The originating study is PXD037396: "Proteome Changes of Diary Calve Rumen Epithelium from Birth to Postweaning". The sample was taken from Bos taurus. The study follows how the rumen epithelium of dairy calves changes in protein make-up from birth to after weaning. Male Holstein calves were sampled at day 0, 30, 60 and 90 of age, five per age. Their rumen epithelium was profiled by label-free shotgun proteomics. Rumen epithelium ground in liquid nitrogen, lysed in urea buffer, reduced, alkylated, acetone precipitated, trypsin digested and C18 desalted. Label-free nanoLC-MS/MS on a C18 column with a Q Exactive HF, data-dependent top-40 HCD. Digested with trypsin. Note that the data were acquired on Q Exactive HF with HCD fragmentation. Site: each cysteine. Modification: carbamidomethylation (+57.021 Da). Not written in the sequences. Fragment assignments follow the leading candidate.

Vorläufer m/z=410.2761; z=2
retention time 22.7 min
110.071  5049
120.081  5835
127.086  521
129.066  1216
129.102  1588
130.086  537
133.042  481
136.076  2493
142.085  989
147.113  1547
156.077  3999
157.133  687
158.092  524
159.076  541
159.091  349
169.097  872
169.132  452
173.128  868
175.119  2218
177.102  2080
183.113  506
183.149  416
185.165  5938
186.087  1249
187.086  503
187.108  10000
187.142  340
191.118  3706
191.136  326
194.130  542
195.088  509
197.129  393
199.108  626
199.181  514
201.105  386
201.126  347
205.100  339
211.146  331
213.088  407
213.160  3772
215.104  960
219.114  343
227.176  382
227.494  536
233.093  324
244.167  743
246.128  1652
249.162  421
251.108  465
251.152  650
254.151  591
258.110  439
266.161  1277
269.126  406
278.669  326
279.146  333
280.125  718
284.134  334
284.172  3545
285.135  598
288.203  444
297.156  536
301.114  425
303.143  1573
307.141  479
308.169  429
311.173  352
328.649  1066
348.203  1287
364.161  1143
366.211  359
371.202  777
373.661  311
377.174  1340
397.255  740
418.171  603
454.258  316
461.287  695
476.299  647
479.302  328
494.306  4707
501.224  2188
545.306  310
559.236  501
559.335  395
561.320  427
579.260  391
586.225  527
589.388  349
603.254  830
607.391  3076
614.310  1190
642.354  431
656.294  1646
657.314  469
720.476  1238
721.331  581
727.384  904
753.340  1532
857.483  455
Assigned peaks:
147.11  y(1) +K
284.17  y(2) +H
397.26  y(3) +L
494.31  y(4) +P
607.39  y(5) +L
720.48  y(6) +L
213.16  b(2) +VL
129.10  y(1)-H2O
130.09  y(1)-NH3
266.16  y(2)-H2O
476.30  y(4)-H2O
185.17  a(2)
348.20  int PLH
461.29  int LPLH
110.07  H immonium
Candidate: VLLPLHK (99%)
Modifications: none; Bond coverage: 6 of 6; Neutral mass: 818.538 Da; Residues whose order the peaks leave open: none